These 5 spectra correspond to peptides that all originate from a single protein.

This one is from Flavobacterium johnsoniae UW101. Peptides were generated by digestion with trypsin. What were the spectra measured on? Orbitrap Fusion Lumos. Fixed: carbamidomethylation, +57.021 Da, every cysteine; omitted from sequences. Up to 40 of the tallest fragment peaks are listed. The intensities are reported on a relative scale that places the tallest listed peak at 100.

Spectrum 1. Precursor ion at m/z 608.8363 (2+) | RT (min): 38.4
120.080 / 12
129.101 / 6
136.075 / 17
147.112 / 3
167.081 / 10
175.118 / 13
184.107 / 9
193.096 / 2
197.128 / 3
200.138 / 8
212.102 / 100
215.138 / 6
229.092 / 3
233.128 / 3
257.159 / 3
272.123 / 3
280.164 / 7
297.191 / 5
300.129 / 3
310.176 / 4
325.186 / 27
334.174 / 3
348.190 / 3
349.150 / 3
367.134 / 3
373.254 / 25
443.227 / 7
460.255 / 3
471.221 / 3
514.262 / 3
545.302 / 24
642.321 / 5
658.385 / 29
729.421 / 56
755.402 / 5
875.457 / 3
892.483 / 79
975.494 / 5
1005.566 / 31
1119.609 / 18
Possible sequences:
#1 PNIYAIGDVVR [near certain]
Annotated peaks:
120.080 / 12 none
129.101 / 6 none
136.075 / 17 Imm-Y
147.112 / 3 none
167.081 / 10 none
175.118 / 13 y1
184.107 / 9 a2
193.096 / 2 none
197.128 / 3 none
200.138 / 8 none
212.102 / 100 b2
215.138 / 6 none
229.092 / 3 none
233.128 / 3 none
257.159 / 3 y2-17
272.123 / 3 internal GDV
280.164 / 7 none
297.191 / 5 a3
300.129 / 3 none
310.176 / 4 none
325.186 / 27 b3
334.174 / 3 none
348.190 / 3 internal IYA
349.150 / 3 none
367.134 / 3 none
373.254 / 25 y3
443.227 / 7 none
460.255 / 3 none
471.221 / 3 b4-17
514.262 / 3 none
545.302 / 24 y5
642.321 / 5 none
658.385 / 29 y6
729.421 / 56 y7
755.402 / 5 none
875.457 / 3 y8-17
892.483 / 79 y8
975.494 / 5 none
1005.566 / 31 y9
1119.609 / 18 y10

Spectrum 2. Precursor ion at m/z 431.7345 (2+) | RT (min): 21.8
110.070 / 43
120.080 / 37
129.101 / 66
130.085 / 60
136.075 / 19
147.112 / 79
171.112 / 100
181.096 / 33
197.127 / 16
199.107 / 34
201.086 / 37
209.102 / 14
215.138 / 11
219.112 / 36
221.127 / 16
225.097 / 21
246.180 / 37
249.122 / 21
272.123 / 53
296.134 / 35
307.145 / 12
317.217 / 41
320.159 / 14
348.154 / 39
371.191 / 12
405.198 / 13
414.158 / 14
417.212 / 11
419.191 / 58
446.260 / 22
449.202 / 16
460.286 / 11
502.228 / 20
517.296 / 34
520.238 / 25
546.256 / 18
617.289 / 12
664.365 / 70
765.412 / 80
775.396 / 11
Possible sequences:
#1 PTFAEAVK [near certain]
Annotated peaks:
110.070 / 43 none
120.080 / 37 Imm-F
129.101 / 66 y1-18
130.085 / 60 y1-17
136.075 / 19 none
147.112 / 79 y1
171.112 / 100 a2
181.096 / 33 b2-18
197.127 / 16 none
199.107 / 34 b2
201.086 / 37 internal AE
209.102 / 14 none
215.138 / 11 none
219.112 / 36 internal FA
221.127 / 16 internal TF-28
225.097 / 21 none
246.180 / 37 y2
249.122 / 21 internal TF
272.123 / 53 internal AEA
296.134 / 35 none
307.145 / 12 none
317.217 / 41 y3
320.159 / 14 internal TFA
348.154 / 39 internal FAE
371.191 / 12 internal AEAV
405.198 / 13 none
414.158 / 14 none
417.212 / 11 b4
419.191 / 58 internal FAEA
446.260 / 22 y4
449.202 / 16 internal TFAE
460.286 / 11 none
502.228 / 20 none
517.296 / 34 y5
520.238 / 25 none
546.256 / 18 b5
617.289 / 12 b6
664.365 / 70 y6
765.412 / 80 y7
775.396 / 11 none

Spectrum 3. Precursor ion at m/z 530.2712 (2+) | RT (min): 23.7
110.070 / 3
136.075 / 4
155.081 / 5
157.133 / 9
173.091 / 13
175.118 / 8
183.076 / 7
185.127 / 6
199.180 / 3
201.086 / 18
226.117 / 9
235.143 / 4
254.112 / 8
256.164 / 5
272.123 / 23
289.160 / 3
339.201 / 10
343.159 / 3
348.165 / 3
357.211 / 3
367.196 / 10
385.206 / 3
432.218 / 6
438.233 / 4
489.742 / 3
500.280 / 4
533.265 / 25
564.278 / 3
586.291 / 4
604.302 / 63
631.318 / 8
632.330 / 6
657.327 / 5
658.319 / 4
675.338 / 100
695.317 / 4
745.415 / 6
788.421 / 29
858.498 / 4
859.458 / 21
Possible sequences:
#1 EAALAATE(+14.02)NR [very likely]
Annotated peaks:
110.070 / 3 none
136.075 / 4 none
155.081 / 5 none
157.133 / 9 internal AL-28
173.091 / 13 a2
175.118 / 8 y1
183.076 / 7 b2-18
185.127 / 6 internal AL
199.180 / 3 none
201.086 / 18 b2
226.117 / 9 none
235.143 / 4 none
254.112 / 8 b3-18
256.164 / 5 internal AAL
272.123 / 23 b3
289.160 / 3 y2
339.201 / 10 none
343.159 / 3 none
348.165 / 3 none
357.211 / 3 a4
367.196 / 10 b4-18
385.206 / 3 b4
432.218 / 6 y3
438.233 / 4 b5-18
489.742 / 3 none
500.280 / 4 none
533.265 / 25 y4
564.278 / 3 none
586.291 / 4 y5-18
604.302 / 63 y5
631.318 / 8 none
632.330 / 6 none
657.327 / 5 y6-18
658.319 / 4 none
675.338 / 100 y6
695.317 / 4 none
745.415 / 6 none
788.421 / 29 y7
858.498 / 4 none
859.458 / 21 y8

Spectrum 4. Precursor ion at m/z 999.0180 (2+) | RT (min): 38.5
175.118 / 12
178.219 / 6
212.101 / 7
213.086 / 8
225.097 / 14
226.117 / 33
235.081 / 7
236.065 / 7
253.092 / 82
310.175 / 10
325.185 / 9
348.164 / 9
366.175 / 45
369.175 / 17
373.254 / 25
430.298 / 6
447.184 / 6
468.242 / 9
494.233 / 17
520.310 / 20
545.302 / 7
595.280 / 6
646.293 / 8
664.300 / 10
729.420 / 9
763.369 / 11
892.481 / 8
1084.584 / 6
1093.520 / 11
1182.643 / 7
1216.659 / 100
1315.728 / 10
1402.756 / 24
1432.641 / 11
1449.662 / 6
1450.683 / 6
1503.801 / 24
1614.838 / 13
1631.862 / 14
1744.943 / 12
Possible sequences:
#1 DHLQTSVPNIYAIGDVVR [near certain]
Annotated peaks:
175.118 / 12 y1
178.219 / 6 none
212.101 / 7 internal PN
213.086 / 8 none
225.097 / 14 a2
226.117 / 33 none
235.081 / 7 b2-18
236.065 / 7 none
253.092 / 82 b2
310.175 / 10 none
325.185 / 9 internal PNI
348.164 / 9 b3-18
366.175 / 45 b3
369.175 / 17 none
373.254 / 25 y3
430.298 / 6 none
447.184 / 6 none
468.242 / 9 none
494.233 / 17 b4
520.310 / 20 none
545.302 / 7 y5
595.280 / 6 b5
646.293 / 8 none
664.300 / 10 b6-18
729.420 / 9 y7
763.369 / 11 b7-18
892.481 / 8 y8
1084.584 / 6 none
1093.520 / 11 none
1182.643 / 7 none
1216.659 / 100 y11
1315.728 / 10 y12
1402.756 / 24 y13
1432.641 / 11 none
1449.662 / 6 none
1450.683 / 6 none
1503.801 / 24 y14
1614.838 / 13 y15-17
1631.862 / 14 y15
1744.943 / 12 y16

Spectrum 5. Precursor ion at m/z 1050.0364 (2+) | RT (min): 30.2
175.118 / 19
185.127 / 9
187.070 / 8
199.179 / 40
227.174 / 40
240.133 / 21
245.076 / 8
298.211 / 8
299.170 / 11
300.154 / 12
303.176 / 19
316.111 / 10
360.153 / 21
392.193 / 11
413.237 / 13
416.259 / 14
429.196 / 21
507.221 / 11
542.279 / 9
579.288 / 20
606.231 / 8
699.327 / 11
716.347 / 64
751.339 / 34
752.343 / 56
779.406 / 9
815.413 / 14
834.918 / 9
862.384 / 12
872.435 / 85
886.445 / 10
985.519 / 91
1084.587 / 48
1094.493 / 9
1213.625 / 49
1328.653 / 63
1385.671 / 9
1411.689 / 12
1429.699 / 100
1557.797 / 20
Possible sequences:
#1 ILADEKTDEVLGVHM(+31.99)IGAR [very likely]
Annotated peaks:
175.118 / 19 y1
185.127 / 9 internal LA
187.070 / 8 internal AD
199.179 / 40 a2
227.174 / 40 b2
240.133 / 21 none
245.076 / 8 internal DE
298.211 / 8 b3
299.170 / 11 none
300.154 / 12 internal LAD
303.176 / 19 y3
316.111 / 10 internal ADE
360.153 / 21 none
392.193 / 11 none
413.237 / 13 b4
416.259 / 14 y4
429.196 / 21 internal LADE
507.221 / 11 none
542.279 / 9 b5
579.288 / 20 y5
606.231 / 8 none
699.327 / 11 y6-17
716.347 / 64 y6
751.339 / 34 none
752.343 / 56 none
779.406 / 9 y14^2
815.413 / 14 y7
834.918 / 9 y15-18^2
862.384 / 12 none
872.435 / 85 y8
886.445 / 10 b8
985.519 / 91 y9
1084.587 / 48 y10
1094.493 / 9 none
1213.625 / 49 y11
1328.653 / 63 y12
1385.671 / 9 none
1411.689 / 12 y13-18
1429.699 / 100 y13
1557.797 / 20 y14

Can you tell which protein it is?
Dihydrolipoyl dehydrogenase (Fjoh_2133, A5FI10).

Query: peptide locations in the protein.
DHLQTSVPNIYAIGDVVR (299-316), PNIYAIGDVVR (306-316), ILADEKTDEVLGVHMIGAR (399-417), PTFAEAVK (446-453), EAALAATENR (454-463).

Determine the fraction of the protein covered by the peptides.
Coverage: 55 of 467 residues, 12%.